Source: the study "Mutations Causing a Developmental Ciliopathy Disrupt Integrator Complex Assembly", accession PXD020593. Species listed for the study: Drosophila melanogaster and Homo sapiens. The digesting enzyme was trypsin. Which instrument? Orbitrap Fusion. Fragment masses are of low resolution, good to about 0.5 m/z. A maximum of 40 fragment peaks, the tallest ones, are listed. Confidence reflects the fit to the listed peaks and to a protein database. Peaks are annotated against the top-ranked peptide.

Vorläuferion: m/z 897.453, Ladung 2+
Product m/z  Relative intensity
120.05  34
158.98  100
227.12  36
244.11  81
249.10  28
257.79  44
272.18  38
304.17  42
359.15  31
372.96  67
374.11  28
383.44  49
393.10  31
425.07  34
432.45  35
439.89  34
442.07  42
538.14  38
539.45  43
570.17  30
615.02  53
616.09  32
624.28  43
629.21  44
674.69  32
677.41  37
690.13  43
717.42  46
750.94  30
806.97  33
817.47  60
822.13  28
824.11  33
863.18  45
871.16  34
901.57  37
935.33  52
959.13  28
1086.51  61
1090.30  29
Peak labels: y2 +PK at 244.11 | y5 +LNV at 570.17 | y6 +F at 717.42 | y8 +SM at 935.33 | b3 +DAW at 372.96 | b5 +EL at 615.02 | immonium F at 120.05
Peptide: DAWELMLSMFLNVPK (prob. 0.99)
PTMs: none
Molecular formula: C83H128N18O22S2
Monoisotopic mass: 1792.8892 Da
Explained intensity: 22%
Backbone bonds with an ion: 6 of 14
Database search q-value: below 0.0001
Protein: Integrator complex subunit 8 (IntS8, A1ZAK1)
Location: 739-753
Measured neutral mass: 1792.891 Da
Order not shown by the fragments: D1-W3, E4-L5, M6-L7, S8-M9, L11-V13, P14-K15